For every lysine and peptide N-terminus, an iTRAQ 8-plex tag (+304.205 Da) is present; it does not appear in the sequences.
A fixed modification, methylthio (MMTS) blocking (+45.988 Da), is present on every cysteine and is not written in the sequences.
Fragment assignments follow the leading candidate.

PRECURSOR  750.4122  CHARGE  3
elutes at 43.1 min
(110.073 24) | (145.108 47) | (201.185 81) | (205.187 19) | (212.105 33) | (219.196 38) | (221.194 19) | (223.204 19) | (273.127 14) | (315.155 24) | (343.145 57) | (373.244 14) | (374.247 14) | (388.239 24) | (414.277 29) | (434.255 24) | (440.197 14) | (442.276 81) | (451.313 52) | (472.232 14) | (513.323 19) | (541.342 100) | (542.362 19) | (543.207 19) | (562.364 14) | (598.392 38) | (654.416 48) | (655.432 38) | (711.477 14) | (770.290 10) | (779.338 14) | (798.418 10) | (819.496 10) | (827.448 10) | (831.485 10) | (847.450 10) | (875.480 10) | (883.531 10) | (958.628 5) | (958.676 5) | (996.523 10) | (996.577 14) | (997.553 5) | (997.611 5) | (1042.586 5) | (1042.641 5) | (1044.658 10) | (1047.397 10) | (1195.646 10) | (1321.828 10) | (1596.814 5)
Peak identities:
y1: 451.31
y2: 598.39
y3: 711.48
y6: 1042.59
y11^2+: 798.42
b1: 442.28
b2: 541.34
b3: 654.42
b6: 996.58
a1: 414.28
internal PMN: 343.15
internal PMNP: 440.20
internal PNTDD: 543.21
imm. H: 110.07
Interpretation: HVIPMNPNTDDLFK
Match confidence: 0.99
Not ruled out: n/a
PTMs: only the fixed ones
Bond coverage: 8 of 13
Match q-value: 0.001
Taxon: Homo sapiens
Order not shown by the fragments: P4-N6, P7-N8, T9-D11

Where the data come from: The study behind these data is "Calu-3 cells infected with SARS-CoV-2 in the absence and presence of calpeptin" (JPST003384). Organism of origin: Homo sapiens. Sample details: strain: Calu-3; material: cells. The protease here was trypsin. Which instrument? TripleTOF 5600.